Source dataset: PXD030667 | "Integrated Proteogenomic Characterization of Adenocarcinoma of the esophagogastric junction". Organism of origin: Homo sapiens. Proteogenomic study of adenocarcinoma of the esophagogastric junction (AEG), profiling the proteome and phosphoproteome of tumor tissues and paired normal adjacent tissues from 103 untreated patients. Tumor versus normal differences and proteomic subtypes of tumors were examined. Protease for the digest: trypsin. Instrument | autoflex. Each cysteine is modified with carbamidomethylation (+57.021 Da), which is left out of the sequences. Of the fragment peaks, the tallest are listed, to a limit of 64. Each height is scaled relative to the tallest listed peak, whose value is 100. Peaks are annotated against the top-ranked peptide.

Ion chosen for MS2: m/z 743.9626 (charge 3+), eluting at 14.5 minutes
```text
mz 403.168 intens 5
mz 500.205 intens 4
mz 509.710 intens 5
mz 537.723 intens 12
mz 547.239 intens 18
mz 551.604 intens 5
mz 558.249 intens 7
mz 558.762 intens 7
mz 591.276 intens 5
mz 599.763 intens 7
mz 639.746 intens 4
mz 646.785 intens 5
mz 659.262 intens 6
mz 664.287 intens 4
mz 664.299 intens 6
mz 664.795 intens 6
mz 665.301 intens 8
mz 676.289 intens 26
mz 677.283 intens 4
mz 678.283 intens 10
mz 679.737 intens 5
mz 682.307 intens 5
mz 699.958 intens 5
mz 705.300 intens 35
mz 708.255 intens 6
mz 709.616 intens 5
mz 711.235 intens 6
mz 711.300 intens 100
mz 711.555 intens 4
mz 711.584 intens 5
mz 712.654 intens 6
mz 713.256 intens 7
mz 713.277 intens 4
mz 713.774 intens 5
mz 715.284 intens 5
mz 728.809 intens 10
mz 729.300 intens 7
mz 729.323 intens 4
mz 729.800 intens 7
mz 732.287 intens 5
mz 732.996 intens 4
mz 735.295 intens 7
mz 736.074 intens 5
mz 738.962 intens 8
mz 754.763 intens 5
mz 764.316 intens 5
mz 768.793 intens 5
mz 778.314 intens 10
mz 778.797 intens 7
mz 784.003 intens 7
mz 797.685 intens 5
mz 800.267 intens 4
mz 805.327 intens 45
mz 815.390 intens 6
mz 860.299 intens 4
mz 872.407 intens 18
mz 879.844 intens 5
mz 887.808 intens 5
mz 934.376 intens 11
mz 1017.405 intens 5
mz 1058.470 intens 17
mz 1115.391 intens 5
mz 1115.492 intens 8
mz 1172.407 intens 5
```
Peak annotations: 676.289 is y6, 805.327 is y7 +E, 403.168 is y7²⁺, 934.376 is y8 +E, 1115.391 is y9 +T[Phospho], 1172.407 is y10 +G, 679.737 is y12²⁺ +GE, 708.255 is y13²⁺ +G, 815.390 is b9, 872.407 is b10 +G, 1058.470 is b12 +GE, 1115.492 is b13 +G, 558.249 is b13²⁺, 713.277 is b15²⁺ +T[Phospho]E, 659.262 is y6-NH3, 1017.405 is y9-H3PO4, 537.723 is y10-H3PO4²⁺, 599.763 is b14-H3PO4²⁺, 639.746 is b14-H2O²⁺, 664.287 is b15-H3PO4²⁺, 728.809 is b16-H3PO4²⁺, 768.793 is b16-H2O²⁺, 711.300 is precursor-H3PO4³⁺, 713.774 is b15²⁺ M+1
Suggested sequence: KLESGGGGEGGEGT[Phospho]EEEDGAER
Confidence in the match: strong
Mods: phosphorylation on T14
Formula: C83H133N26O44P
Calculated mass: 2228.8707 Da
Intensity explained: 55%
Protein: Protein arginine N-methyltransferase 6 (PRMT6, Q96LA8)
Protein's organism: Homo sapiens